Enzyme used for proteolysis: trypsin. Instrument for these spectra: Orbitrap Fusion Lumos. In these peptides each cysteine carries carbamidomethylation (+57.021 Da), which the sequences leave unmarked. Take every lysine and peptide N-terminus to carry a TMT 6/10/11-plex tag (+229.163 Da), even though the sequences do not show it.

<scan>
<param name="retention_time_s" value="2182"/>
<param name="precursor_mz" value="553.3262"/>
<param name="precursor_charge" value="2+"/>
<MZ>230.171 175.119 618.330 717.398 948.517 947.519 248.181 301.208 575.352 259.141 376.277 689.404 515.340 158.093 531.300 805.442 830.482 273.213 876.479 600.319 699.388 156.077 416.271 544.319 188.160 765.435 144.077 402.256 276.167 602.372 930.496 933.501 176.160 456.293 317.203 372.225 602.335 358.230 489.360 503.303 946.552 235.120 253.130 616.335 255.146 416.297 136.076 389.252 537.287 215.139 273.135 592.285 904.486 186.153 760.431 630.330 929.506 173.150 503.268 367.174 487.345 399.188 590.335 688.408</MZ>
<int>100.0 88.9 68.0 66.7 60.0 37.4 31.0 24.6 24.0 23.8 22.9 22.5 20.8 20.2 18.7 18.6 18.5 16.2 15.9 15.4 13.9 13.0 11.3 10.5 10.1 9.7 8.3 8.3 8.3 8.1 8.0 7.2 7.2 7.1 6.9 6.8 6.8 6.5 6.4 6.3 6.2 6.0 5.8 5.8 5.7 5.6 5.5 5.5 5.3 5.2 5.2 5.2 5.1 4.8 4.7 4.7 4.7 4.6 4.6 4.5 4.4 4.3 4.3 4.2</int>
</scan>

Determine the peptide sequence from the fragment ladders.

A neutral mass of 1104.638 Da follows from the precursor at m/z 553.3262 with charge 2+.

Beginning at water plus a proton (19.018), read the y ions from the C-terminus:
y1 175.119: +156.101 = R
y2 276.167: +101.048 = T
y3 389.252: +113.085 = L/I
y5 575.352: +186.100 = perhaps S + V (order unknown)
y7 805.442: +230.090 = perhaps E + T, or M + V (order unknown)
Difference between MH+ and the last y ion: 300.20 = A with the terminal +229.16

b series read N-terminus first; origin at a proton (1.007):
b1 301.208: +300.201 = A with the terminal +229.16
b2 402.256: +101.048 = T
b3 531.300: +129.044 = E
b4 618.330: +87.030 = S
b5 717.398: +99.068 = V
b6 830.482: +113.084 = L/I
Beyond the last b ion, up to the whole peptide (MH+, less water): 257.15 = perhaps R + T (order unknown)

The peptide matched here is ATESVITR; its mass is calculated as 1104.634 Da. The masses do not tell L from I, so that choice is not read from the ladders.

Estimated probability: 99%
Annotated peaks:
175.12: y1
276.17: y2
389.25: y3
575.35: y5
805.44: y7
301.21: b1
402.26: b2
531.30: b3
618.33: b4
717.40: b5
830.48: b6
158.09: y1-NH3
259.14: y2-NH3
372.23: y3-NH3
600.32: b4-H2O
699.39: b5-H2O
273.21: a1
503.30: a3
590.34: a4
689.40: a5
544.32: precursor-H2O²⁺
215.14: internal-IT
230.17: intact tag